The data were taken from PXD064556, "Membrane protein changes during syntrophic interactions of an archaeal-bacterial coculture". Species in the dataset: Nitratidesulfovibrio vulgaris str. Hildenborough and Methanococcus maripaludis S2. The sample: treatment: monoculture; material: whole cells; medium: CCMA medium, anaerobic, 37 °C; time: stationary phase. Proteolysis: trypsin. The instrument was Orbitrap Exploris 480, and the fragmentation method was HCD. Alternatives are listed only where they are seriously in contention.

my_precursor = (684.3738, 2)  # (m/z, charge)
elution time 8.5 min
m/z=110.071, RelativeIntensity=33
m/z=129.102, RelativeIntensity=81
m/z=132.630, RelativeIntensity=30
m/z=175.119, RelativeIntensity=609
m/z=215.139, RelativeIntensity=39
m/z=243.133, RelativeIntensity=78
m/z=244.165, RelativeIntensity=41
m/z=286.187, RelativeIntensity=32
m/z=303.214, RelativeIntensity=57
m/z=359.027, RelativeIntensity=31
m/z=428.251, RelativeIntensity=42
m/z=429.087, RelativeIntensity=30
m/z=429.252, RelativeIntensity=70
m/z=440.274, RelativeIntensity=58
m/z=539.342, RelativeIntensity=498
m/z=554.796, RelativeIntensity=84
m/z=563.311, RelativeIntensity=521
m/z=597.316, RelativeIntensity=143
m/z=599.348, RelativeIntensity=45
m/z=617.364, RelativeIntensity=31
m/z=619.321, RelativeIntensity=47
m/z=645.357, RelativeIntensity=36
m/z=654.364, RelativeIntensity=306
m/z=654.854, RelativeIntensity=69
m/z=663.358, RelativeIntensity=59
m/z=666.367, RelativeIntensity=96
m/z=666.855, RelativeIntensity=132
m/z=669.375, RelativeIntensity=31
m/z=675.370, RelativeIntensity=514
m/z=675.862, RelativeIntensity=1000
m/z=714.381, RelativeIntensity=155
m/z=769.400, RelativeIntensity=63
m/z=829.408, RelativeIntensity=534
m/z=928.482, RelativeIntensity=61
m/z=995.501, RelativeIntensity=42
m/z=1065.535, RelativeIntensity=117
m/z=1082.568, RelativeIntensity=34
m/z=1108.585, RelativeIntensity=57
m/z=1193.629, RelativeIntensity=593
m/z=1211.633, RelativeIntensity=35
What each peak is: 110.071 Imm-H, 175.119 y(1)+, 215.139 a(2)+, 243.133 b(2)+, 286.187 y(2)-NH3+, 303.214 y(2)+, 440.274 y(3)+, 539.342 y(4)+, 554.796 y(9)-NH3++, 563.311 y(9)++, 597.316 b(10)++, 599.348 b(5)+, 619.321 y(10)-NH3++, 654.364 y(5)+, 675.370 p-H2O++, 675.862 p-NH3++, 714.381 b(6)+, 769.400 y(6)+, 829.408 b(7)+, 928.482 b(8)+, 995.501 y(8)-NH3+, 1065.535 b(9)+, 1108.585 y(9)-NH3+, 1193.629 b(10)+
Possible peptides: {"IELSRDDVHKR": "99%"}
Precursor mass error: +1.0 ppm; Bonds covered: 7 of 10; Source protein: Flagella accessory protein H (flaH, Q6LWN5); Protein positions: 6-16; Neutral mass: 1366.733 Da; Stretches of unproven order: I1-E2, L3-R5